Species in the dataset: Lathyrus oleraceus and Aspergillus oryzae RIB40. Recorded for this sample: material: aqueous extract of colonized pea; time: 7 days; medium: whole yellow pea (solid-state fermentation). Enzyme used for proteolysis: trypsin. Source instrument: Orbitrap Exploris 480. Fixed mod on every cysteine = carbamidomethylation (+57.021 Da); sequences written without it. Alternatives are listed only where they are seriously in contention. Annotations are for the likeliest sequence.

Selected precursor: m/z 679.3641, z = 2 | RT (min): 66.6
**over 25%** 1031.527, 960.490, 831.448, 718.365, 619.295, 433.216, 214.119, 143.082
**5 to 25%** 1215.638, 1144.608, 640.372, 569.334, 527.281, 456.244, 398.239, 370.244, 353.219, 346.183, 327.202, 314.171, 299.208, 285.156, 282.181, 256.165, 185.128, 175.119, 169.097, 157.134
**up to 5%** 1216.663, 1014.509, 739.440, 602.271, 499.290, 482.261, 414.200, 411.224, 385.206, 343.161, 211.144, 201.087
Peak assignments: 175.12 y(1), 346.18 y(3), 433.22 y(4), 619.30 y(5), 718.37 y(6), 831.45 y(7), 960.49 y(8), 1031.53 y(9), 1144.61 y(10), 1215.64 y(11), 143.08 b(2), 214.12 b(3), 327.20 b(4), 398.24 b(5), 527.28 b(6), 640.37 b(7), 739.44 b(8), 602.27 y(5)-NH3, 1014.51 y(9)-NH3, 299.21 a(4), 370.24 a(5), 499.29 a(6), 157.13 int. AL-CO, 185.13 int. AL, 201.09 int. AE, 256.17 int. AAL, 314.17 int. LAE, 385.21 int. ALAE
ID: AAALAELVWSGNR
Chance of being right: 99%
Could also be: n/a
Formula: C60H96N18O18
Error: -1.0 ppm
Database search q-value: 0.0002
Source protein: Beta-hexosaminidase (AO090005000639, Q2URY6)
Location: 534-546
Species: Aspergillus oryzae
Measured neutral mass: 1356.714 Da